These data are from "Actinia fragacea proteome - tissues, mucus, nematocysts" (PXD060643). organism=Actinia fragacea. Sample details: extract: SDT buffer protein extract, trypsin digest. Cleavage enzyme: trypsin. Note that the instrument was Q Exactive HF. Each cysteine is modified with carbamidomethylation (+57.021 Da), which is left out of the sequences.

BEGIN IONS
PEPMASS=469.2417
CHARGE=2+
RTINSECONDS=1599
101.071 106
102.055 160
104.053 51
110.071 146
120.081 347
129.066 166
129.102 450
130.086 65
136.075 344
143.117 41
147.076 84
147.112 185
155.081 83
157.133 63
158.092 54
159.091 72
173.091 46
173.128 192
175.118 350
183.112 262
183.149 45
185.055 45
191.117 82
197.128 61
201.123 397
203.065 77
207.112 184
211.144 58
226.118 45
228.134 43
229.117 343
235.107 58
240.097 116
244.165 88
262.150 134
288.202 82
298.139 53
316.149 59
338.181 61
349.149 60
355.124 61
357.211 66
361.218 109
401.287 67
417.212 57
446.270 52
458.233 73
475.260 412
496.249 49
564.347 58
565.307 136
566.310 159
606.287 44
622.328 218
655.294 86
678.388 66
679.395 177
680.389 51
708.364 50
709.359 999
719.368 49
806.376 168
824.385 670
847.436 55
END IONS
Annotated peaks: 120.081 immonium F; 158.092 y1-NH3; 175.118 y1; 185.055 int. DS-H2O; 201.123 a2; 203.065 int. DS; 207.112 int. SF-CO; 229.117 b2; 235.107 int. SF; 262.150 y2; 298.139 b3-H2O; 316.149 b3; 349.149 int. SFN; 361.218 y3; 458.233 y4-NH3; 475.260 y4; 622.328 y5; 709.359 y6; 806.376 y7-H2O; 824.385 y7
Peptide matches: {"LDSFNVSR": 0.99}
Mods: none | Chemical formula: C40H64N12O14 | Error: +2.5 ppm | Explained intensity: 52% | Cleavages seen: 7 of 7 | Protein: ATP synthase subunit b (LOC116289909, A0A6P8HAR8) | Position in protein: 123-130 | Neutral mass: 936.469 Da | Stretches of unproven order: none